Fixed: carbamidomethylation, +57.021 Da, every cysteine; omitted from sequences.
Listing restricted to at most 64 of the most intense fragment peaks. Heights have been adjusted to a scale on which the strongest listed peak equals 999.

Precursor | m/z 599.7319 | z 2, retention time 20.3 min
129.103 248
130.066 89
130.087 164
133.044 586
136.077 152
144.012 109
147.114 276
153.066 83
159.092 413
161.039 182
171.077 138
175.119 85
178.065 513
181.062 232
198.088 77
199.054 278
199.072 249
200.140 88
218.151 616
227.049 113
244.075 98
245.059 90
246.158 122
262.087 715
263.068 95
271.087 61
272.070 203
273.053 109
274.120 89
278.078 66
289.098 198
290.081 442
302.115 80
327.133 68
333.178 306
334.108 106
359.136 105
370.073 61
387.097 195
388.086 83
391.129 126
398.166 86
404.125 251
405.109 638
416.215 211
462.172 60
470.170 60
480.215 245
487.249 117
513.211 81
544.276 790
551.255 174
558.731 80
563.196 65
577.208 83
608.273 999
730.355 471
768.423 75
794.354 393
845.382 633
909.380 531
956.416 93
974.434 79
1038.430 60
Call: CQ(+0.98)DWGAM(+15.99)DAK (confident)
Modified residues: deamidation on Q2 and oxidation on M7; Calculated monoisotopic mass: 1197.4431 Da; Explained intensity: 70%; Bond coverage: 9 of 9; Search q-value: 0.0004
Interpreted peaks: 129.103 (y1-H2O), 130.087 (y1-NH3), 133.044 (a1), 147.114 (y1), 159.092 (W immonium), 200.140 (y2-H2O), 218.151 (y2), 262.087 (a2), 272.070 (b2-H2O), 273.053 (b2-NH3), 274.120 (int DW-CO), 290.081 (b2), 302.115 (int DW), 333.178 (y3), 334.108 (int AM(+15.99)D), 359.136 (int DWG), 387.097 (b3-H2O), 388.086 (b3-NH3), 391.129 (int GAM(+15.99)D), 405.109 (b3), 416.215 (y4-CH4SO), 480.215 (y4), 544.276 (y6-CH4SO), 551.255 (y5), 608.273 (y6), 730.355 (y7-CH4SO), 794.354 (y7), 845.382 (y8-CH4SO), 909.380 (y8), 1038.430 (y9)

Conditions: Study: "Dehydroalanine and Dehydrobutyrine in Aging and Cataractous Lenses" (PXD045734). The specimen is from Homo sapiens. The sample: material: lens fiber cells; extract: urea-insoluble fraction. enzyme=trypsin. For these measurements the instrument was Q Exactive and fragmentation was done by HCD.